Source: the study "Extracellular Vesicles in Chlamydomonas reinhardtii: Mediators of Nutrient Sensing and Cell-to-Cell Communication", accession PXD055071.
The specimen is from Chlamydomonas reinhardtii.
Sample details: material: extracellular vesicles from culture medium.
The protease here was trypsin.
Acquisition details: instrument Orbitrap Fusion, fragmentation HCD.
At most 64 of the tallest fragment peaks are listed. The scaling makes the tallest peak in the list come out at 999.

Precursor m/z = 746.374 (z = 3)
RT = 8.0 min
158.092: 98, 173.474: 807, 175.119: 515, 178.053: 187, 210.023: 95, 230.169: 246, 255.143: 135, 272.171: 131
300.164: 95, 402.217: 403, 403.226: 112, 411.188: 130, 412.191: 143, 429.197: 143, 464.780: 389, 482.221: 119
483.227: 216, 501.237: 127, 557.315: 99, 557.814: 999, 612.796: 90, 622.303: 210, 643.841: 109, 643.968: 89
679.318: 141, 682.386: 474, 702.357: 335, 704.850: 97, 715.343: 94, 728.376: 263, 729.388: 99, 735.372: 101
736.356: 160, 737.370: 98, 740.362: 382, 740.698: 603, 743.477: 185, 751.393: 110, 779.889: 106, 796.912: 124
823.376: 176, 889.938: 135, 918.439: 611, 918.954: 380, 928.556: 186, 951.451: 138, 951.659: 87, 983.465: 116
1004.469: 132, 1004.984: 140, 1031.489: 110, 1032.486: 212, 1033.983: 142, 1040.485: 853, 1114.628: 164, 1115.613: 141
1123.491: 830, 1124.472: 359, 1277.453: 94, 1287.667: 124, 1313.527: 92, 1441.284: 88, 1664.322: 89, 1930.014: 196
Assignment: [TMT6plex]-GDGYGGSQGDGEGQGGK[TMT6plex]PR
Reliability: 90%
Chemical formula: C86[13C]8H147N27[15N]2O34; Calculated mass: 2236.0874 Da; Intensity explained: 50%; Backbone bonds with an ion: 12 of 18; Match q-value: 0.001; Source protein: Uncharacterized protein (CHLRE_04g231124v5, A8JIB8); Precursor neutral mass: 2236.100 Da
Annotated peaks:
mz,ion
175.119,y_1
272.171,y_2
743.477,y_5
928.556,y_7
464.780,y_7++
1114.628,y_9
557.814,y_9++
643.841,y_11++
751.393,y_13++
779.889,y_14++
889.938,y_16++
918.439,y_17++
402.217,b_2
622.303,b_4
679.318,b_5
736.356,b_6
823.376,b_7
951.451,b_8
1123.491,b_10
983.465,b_17++
158.092,y_1-NH3
255.143,y_2-NH3
740.362,prec-H2O+++
740.698,prec-NH3+++
230.169,tag ion